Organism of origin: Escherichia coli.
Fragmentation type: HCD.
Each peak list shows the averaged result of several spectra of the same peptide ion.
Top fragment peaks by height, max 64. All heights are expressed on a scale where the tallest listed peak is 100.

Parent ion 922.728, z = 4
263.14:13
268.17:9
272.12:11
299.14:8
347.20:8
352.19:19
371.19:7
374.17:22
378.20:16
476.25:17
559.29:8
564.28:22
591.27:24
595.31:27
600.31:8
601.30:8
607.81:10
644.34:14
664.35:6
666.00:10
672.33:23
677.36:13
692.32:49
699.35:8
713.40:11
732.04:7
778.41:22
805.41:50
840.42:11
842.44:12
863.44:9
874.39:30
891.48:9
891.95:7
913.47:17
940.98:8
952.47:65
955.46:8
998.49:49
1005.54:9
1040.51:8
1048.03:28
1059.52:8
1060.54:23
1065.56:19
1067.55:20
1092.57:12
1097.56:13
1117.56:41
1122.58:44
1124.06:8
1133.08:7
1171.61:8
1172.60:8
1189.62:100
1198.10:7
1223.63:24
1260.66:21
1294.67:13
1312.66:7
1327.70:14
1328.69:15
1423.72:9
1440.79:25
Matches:
#1 KASQNAIEAFGPLLPEFLGGSADLAPSN[Deamidated]LTLWSGSK (0.90)
Mods: deamidation on N28 | Formula: C167H259N41O53 | Backbone bonds with an ion: 13 of 35 | Protein match: Transketolase 1 (tktA, P27302) | Position in protein: 359-394 | Protein's organism: Escherichia coli | Order not shown by the fragments: K1-A6, P15-L29, S33-K36
Peak identities: 268.17 (GPL internal), 371.19 (ADLA internal), 374.17 (PEF internal), 378.20 (y4), 559.29 (b11++), 564.28 (y5), 600.31 (b6), 601.30 (PEFLGG internal), 607.81 (b12++), 664.35 (b13++), 677.36 (y6), 713.40 (b7), 778.41 (y7), 842.44 (b8), 913.47 (b9), 1060.54 (b10), 1117.56 (b11), 1172.60 (y11-H2O), 1327.70 (b13), 1328.69 (b13 iso1), 1440.79 (b14)